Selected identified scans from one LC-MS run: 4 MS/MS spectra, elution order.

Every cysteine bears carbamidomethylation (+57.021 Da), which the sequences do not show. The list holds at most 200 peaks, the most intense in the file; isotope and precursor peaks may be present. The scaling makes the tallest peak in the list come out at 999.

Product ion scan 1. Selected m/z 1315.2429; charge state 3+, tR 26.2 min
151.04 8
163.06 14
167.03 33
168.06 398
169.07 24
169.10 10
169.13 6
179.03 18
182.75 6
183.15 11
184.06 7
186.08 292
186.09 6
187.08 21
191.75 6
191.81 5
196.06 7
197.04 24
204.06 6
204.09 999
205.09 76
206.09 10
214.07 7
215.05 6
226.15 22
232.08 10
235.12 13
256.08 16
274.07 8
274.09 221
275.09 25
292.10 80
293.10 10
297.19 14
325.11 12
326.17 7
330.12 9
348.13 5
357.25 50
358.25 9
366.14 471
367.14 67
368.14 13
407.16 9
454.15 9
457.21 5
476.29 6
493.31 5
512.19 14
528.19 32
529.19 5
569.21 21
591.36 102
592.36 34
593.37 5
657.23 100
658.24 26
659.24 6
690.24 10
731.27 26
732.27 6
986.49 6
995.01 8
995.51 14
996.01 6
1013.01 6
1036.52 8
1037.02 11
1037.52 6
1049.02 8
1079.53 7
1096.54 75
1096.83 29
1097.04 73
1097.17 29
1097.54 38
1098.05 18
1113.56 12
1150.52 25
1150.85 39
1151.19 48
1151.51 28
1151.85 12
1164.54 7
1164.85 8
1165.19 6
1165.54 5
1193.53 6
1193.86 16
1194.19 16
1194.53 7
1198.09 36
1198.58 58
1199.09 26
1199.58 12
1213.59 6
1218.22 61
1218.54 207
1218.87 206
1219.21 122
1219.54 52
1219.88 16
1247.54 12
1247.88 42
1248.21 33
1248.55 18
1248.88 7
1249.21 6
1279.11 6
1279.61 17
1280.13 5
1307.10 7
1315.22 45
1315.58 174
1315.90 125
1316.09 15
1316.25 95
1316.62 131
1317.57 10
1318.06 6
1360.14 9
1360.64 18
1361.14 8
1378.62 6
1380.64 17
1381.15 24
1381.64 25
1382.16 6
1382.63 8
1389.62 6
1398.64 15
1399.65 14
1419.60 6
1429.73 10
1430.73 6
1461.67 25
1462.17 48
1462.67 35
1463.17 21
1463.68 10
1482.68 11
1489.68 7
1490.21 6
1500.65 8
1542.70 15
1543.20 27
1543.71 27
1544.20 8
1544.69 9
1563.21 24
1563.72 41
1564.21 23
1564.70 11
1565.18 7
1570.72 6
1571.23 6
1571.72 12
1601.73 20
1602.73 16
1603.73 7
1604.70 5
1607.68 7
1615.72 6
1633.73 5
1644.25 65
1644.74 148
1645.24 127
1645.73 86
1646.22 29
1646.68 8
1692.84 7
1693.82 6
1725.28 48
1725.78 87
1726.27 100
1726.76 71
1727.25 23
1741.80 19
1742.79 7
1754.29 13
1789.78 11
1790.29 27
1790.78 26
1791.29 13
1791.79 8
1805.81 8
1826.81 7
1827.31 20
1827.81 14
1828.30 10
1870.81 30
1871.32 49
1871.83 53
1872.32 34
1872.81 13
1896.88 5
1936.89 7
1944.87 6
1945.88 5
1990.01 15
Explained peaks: 204.09 = oxonium HexNAc, 366.14 = oxonium HexHexNAc, 168.06 = oxonium HexNAc-2H2O, 186.08 = oxonium HexNAc-H2O, 274.09 = oxonium NeuAc-H2O, 591.36 = y5, 657.23 = oxonium HexHexNAcNeuAc, 292.10 = oxonium NeuAc, 205.09 = oxonium HexNAc isotope, 1096.54 = Y1^2, 1097.04 = Y1^2 isotope, 367.14 = oxonium HexHexNAc isotope, 1198.58 = Y2^2 isotope, 357.25 = y3, 1097.54 = Y1^2 2nd isotope, 1198.09 = Y2^2, 592.36 = y5 isotope, 528.19 = oxonium Hex2HexNAc, 1199.09 = Y2^2 2nd isotope, 658.24 = oxonium HexHexNAcNeuAc isotope, 275.09 = oxonium NeuAc-H2O isotope, 1381.64 = b13-H2O isotope, 169.07 = oxonium HexNAc-2H2O isotope, 226.15 = int. PK, 187.08 = oxonium HexNAc-H2O isotope, 1098.05 = Y1^2 3rd isotope, 1380.64 = b13-H2O, 1398.64 = b13, 1399.65 = b13 isotope, 297.19 = b3, 368.14 = oxonium HexHexNAc 2nd isotope, 235.12 = int. PH, 1199.58 = Y2^2 3rd isotope, 169.10 = b2, 206.09 = oxonium HexNAc 2nd isotope, 293.10 = oxonium NeuAc isotope, 358.25 = y3 isotope, 326.17 = int. PVE, 659.24 = oxonium HexHexNAcNeuAc 2nd isotope, 476.29 = y4-H2O, 593.37 = y5 2nd isotope, 457.21 = int. PVEM, 529.19 = oxonium Hex2HexNAc isotope
Leading candidate: APKPVEMVENSTDPHPIK, glycosylated (about 1955 Da of glycan, composition uncertain) [probable, 90%]

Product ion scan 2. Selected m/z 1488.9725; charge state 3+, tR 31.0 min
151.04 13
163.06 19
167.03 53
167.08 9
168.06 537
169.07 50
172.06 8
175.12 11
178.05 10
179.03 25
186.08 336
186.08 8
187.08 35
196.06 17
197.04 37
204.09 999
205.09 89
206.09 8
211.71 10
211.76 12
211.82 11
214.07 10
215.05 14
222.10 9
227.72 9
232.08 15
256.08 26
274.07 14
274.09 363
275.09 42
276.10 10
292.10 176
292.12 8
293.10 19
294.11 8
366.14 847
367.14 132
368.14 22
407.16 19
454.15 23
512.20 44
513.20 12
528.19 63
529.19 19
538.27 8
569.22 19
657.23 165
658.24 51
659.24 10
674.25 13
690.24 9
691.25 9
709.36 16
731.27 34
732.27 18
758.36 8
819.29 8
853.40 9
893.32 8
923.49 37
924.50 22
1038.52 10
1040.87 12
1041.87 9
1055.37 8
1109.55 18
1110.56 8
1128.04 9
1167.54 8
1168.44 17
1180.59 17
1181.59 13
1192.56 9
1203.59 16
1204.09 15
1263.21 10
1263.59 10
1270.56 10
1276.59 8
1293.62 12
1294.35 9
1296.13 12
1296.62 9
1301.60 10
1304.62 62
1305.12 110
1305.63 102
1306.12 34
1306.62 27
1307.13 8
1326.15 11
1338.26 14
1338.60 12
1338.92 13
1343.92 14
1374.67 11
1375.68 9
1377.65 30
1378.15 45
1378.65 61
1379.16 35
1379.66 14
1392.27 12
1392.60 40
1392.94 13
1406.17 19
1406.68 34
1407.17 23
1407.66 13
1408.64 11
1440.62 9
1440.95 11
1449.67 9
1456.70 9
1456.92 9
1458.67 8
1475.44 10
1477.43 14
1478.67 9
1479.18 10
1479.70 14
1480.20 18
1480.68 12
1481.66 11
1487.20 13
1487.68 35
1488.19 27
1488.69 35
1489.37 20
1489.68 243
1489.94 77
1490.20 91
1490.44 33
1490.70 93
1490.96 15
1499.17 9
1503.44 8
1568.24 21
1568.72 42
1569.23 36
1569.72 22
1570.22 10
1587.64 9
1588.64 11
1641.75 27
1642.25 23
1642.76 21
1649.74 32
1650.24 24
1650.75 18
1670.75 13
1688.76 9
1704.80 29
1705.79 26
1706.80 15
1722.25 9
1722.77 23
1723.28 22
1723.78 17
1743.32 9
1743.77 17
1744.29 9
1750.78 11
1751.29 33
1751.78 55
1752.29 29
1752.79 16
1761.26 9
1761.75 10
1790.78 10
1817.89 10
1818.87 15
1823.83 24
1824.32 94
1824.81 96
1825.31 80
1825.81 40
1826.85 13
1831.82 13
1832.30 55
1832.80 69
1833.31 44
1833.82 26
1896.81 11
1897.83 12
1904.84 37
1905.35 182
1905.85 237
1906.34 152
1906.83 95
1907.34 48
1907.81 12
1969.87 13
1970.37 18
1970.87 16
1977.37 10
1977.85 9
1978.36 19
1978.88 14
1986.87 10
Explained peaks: 204.09 = oxonium HexNAc, 366.14 = oxonium HexHexNAc, 168.06 = oxonium HexNAc-2H2O, 274.09 = oxonium NeuAc-H2O, 186.08 = oxonium HexNAc-H2O, 292.10 = oxonium NeuAc, 657.23 = oxonium HexHexNAcNeuAc, 367.14 = oxonium HexHexNAc isotope, 1305.12 = Y1^2 isotope, 1305.63 = Y1^2 2nd isotope, 205.09 = oxonium HexNAc isotope, 528.19 = oxonium Hex2HexNAc, 1304.62 = Y1^2, 1378.65 = Y1+Fuc^2 2nd isotope, 658.24 = oxonium HexHexNAcNeuAc isotope, 169.07 = oxonium HexNAc-2H2O isotope, 1378.15 = Y1+Fuc^2 isotope, 512.20 = oxonium HexHexNAcFuc, 275.09 = oxonium NeuAc-H2O isotope, 923.49 = y8, 187.08 = oxonium HexNAc-H2O isotope, 1379.16 = Y1+Fuc^2 3rd isotope, 1306.12 = Y1^2 3rd isotope, 1406.68 = Y2^2 isotope, 1377.65 = Y1+Fuc^2, 1704.80 = y16, 1705.79 = y16 isotope, 1407.17 = Y2^2 2nd isotope, 368.14 = oxonium HexHexNAc 2nd isotope, 924.50 = y8 isotope, 529.19 = oxonium Hex2HexNAc isotope, 293.10 = oxonium NeuAc isotope, 1406.17 = Y2^2, 1109.55 = y10, 1180.59 = y11, 709.36 = y6, 1706.80 = y16 2nd isotope, 1181.59 = y11 isotope, 1407.66 = Y2^2 3rd isotope, 1487.20 = Y3^2, 513.20 = oxonium HexHexNAcFuc isotope, 1374.67 = y13, 175.12 = y1, 1817.89 = y17, 1038.52 = y9, 276.10 = oxonium NeuAc-H2O 2nd isotope, 659.24 = oxonium HexHexNAcNeuAc 2nd isotope, 1375.68 = y13 isotope, 294.11 = oxonium NeuAc 2nd isotope, 1110.56 = y10 isotope, 206.09 = oxonium HexNAc 2nd isotope
Leading candidate: GN[+2059.7349]TTTLISENGHAADTLTATNFR [probable, 90%]
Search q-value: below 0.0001

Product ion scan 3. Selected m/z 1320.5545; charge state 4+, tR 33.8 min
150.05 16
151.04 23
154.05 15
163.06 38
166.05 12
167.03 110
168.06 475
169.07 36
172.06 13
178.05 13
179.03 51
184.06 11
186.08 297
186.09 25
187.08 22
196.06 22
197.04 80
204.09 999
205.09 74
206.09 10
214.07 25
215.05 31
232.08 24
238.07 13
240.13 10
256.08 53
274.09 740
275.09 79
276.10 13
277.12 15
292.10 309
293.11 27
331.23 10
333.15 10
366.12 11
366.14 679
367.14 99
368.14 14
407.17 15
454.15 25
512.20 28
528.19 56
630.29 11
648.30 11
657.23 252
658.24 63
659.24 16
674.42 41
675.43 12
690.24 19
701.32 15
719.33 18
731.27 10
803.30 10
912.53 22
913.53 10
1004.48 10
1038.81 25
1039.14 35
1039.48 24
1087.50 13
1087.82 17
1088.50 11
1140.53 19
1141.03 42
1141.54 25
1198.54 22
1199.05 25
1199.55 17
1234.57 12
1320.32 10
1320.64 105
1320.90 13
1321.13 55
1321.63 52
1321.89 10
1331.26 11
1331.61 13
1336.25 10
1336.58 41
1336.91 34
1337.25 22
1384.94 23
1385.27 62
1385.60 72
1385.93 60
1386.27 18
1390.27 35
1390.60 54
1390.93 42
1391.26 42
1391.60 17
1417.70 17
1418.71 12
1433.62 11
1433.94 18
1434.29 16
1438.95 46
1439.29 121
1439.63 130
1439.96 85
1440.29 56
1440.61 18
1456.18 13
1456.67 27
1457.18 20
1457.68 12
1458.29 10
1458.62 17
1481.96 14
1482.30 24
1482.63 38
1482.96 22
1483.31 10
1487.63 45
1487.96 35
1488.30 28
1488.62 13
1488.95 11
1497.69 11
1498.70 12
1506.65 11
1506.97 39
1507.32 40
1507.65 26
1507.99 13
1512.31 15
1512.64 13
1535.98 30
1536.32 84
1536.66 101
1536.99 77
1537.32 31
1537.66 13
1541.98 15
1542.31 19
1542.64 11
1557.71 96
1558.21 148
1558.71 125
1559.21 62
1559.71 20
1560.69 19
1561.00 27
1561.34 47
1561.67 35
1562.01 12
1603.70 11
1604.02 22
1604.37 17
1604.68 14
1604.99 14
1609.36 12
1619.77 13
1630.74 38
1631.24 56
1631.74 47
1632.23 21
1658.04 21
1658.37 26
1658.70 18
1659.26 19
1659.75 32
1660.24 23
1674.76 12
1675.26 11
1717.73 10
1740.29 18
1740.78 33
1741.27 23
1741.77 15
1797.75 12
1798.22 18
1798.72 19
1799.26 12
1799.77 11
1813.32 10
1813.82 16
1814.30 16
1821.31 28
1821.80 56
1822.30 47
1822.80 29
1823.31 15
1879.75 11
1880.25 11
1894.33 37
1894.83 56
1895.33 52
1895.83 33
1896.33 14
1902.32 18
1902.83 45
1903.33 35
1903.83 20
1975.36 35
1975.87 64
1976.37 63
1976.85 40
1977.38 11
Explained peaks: 204.09 = oxonium HexNAc, 274.09 = oxonium NeuAc-H2O, 366.14 = oxonium HexHexNAc, 168.06 = oxonium HexNAc-2H2O, 292.10 = oxonium NeuAc, 186.08 = oxonium HexNAc-H2O, 657.23 = oxonium HexHexNAcNeuAc, 1558.21 = Y1^2 isotope, 1558.71 = Y1^2 2nd isotope, 367.14 = oxonium HexHexNAc isotope, 1557.71 = Y1^2, 275.09 = oxonium NeuAc-H2O isotope, 205.09 = oxonium HexNAc isotope, 658.24 = oxonium HexHexNAcNeuAc isotope, 1559.21 = Y1^2 3rd isotope, 1631.24 = Y1+Fuc^2 isotope, 528.19 = oxonium Hex2HexNAc, 1821.80 = Y4^2 isotope, 1631.74 = Y1+Fuc^2 2nd isotope, 1822.30 = Y4^2 2nd isotope, 1902.83 = Y5^2 isotope, 674.42 = y6, 1630.74 = Y1+Fuc^2, 169.07 = oxonium HexNAc-2H2O isotope, 1039.14 = Y1^3 isotope, 1903.33 = Y5^2 2nd isotope, 1822.80 = Y4^2 3rd isotope, 1821.31 = Y4^2, 512.20 = oxonium HexHexNAcFuc, 293.11 = oxonium NeuAc isotope, 1038.81 = Y1^3, 186.09 = b2, 1039.48 = Y1^3 2nd isotope, 187.08 = oxonium HexNAc-H2O isotope, 912.53 = y8, 1632.23 = Y1+Fuc^2 3rd isotope, 1903.83 = Y5^2 3rd isotope, 1659.26 = Y2^2, 1902.32 = Y5^2, 719.33 = b7, 1417.70 = y13, 659.24 = oxonium HexHexNAcNeuAc 2nd isotope, 701.32 = b7-H2O, 277.12 = int. FE, 368.14 = oxonium HexHexNAc 2nd isotope, 1087.50 = Y1+Fuc^3, 276.10 = oxonium NeuAc-H2O 2nd isotope, 1418.71 = y13 isotope, 675.43 = y6 isotope, 1797.75 = b17, 630.29 = b6-H2O, 648.30 = b6, 331.23 = y3, 333.15 = b3, 206.09 = oxonium HexNAc 2nd isotope, 913.53 = y8 isotope
Leading candidate: GQFESVAPSQNFSDSSESDTHPFVIAK, glycosylated (about 2368 Da of glycan, composition uncertain) [probable, 90%]

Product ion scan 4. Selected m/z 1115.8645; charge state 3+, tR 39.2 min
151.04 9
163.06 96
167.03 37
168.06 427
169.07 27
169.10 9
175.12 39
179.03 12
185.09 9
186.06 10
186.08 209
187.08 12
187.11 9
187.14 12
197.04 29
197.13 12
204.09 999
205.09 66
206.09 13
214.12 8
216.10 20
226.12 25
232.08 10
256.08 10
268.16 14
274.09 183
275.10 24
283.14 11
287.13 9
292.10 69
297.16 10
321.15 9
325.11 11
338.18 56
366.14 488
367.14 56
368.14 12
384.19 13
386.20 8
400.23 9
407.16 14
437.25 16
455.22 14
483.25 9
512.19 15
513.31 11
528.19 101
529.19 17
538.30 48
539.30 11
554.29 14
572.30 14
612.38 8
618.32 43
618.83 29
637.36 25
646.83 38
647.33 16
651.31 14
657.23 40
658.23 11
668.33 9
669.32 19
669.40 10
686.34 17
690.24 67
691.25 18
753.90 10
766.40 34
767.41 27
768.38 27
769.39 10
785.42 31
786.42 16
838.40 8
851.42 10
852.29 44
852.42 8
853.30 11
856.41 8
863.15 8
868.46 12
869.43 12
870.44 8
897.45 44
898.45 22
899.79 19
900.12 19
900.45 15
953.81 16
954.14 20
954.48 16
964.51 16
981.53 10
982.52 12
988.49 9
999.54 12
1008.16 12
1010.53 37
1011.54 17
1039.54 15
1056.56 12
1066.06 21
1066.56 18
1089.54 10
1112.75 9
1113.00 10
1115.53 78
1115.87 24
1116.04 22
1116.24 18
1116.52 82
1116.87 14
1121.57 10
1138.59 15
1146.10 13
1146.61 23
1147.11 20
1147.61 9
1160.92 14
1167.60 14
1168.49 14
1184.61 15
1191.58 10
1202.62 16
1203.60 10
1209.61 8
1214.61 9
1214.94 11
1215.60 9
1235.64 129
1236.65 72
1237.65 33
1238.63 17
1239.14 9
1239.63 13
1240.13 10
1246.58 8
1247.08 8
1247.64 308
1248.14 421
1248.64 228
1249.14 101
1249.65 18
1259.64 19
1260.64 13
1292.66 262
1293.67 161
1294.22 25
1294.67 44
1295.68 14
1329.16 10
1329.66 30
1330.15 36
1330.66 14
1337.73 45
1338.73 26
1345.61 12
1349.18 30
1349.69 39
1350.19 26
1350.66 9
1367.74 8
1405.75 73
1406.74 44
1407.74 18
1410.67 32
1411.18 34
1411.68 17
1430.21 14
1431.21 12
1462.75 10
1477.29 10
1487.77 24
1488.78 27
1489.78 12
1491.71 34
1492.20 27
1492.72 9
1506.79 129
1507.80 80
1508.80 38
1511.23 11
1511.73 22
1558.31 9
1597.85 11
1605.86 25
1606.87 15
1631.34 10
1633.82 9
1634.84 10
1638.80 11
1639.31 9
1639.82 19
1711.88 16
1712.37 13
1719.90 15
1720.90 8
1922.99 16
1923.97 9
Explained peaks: 204.09 = oxonium HexNAc, 366.14 = oxonium HexHexNAc, 168.06 = oxonium HexNAc-2H2O, 1248.14 = Y1^2 isotope, 1247.64 = Y1^2, 1292.66 = y11, 1248.64 = Y1^2 2nd isotope, 186.08 = oxonium HexNAc-H2O, 1293.67 = y11 isotope, 1506.79 = y13, 1235.64 = y10, 528.19 = oxonium Hex2HexNAc, 1249.14 = Y1^2 3rd isotope, 1507.80 = y13 isotope, 1405.75 = y12, 1236.65 = y10 isotope, 205.09 = oxonium HexNAc isotope, 367.14 = oxonium HexHexNAc isotope, 338.18 = y2, 538.30 = y4, 897.45 = y7, 1294.67 = y11 2nd isotope, 1406.74 = y12 isotope, 618.32 = y10^2, 175.12 = y1, 1349.69 = Y2^2 isotope, 646.83 = y11^2, 1508.80 = y13 2nd isotope, 1010.53 = y8, 766.40 = y6, 1237.65 = y10 2nd isotope, 785.42 = b8, 1349.18 = Y2^2, 618.83 = y10^2 isotope, 169.07 = oxonium HexNAc-2H2O isotope, 768.38 = b8-NH3, 767.41 = y6 isotope, 1488.78 = y13-H2O, 1350.19 = Y2^2 2nd isotope, 637.36 = y5, 226.12 = int. PQ, 1605.86 = y14, 1146.61 = Y0^2 isotope, 1511.73 = Y4^2 isotope, 898.45 = y7 isotope, 1147.11 = Y0^2 2nd isotope, 216.10 = int. NT, 954.14 = Y3^3 isotope, 899.79 = Y2^3, 900.12 = Y2^3 isotope, 669.32 = b7-NH3, 1407.74 = y12 2nd isotope, 1011.54 = y8 isotope, 529.19 = oxonium Hex2HexNAc isotope, 686.34 = b7, 647.33 = y11^2 isotope, 786.42 = b8 isotope, 954.48 = Y3^3 2nd isotope, 953.81 = Y3^3, 437.25 = y3, 1606.87 = y14 isotope, 900.45 = Y2^3 2nd isotope, 1039.54 = b11-NH3, 1138.59 = y9, 1719.90 = y15, 1295.68 = y11 3rd isotope, 1430.21 = Y3^2, 554.29 = b6-H2O, 572.30 = b6, 268.16 = b3-H2O, 1146.10 = Y0^2, 206.09 = oxonium HexNAc 2nd isotope, 187.08 = oxonium HexNAc-H2O isotope, 982.52 = b10-NH3, 1489.78 = y13-H2O isotope, 869.43 = b9-NH3, 999.54 = b10, 368.14 = oxonium HexHexNAc 2nd isotope, 1056.56 = b11, 1511.23 = Y4^2, 283.14 = int. GPQ, 539.30 = y4 isotope, 753.90 = y13^2, 981.53 = b10-H2O, 769.39 = b8-NH3 isotope, 1147.61 = Y0^2 3rd isotope, 169.10 = int. SV-H2O, 187.11 = int. SV, 287.13 = int. NTA, 1720.90 = y15 isotope, 214.12 = int. VN, 870.44 = b9-NH3 isotope, 386.20 = int. VNTA
Leading candidate: VSVNTANVTLGPQLMEVTVYR, glycosylated (about 1054 Da of glycan, composition uncertain) [probable, 90%]

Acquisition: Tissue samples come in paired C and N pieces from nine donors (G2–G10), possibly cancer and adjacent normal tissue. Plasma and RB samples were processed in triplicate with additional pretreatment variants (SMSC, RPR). Proteins digested either in solution (ISD) or by protein aggregation capture (PAC); optional plasma pretreatments coded SMSC and RPR; LC-MS/MS proteomics. Digestion: trypsin. Fragmentation by HCD.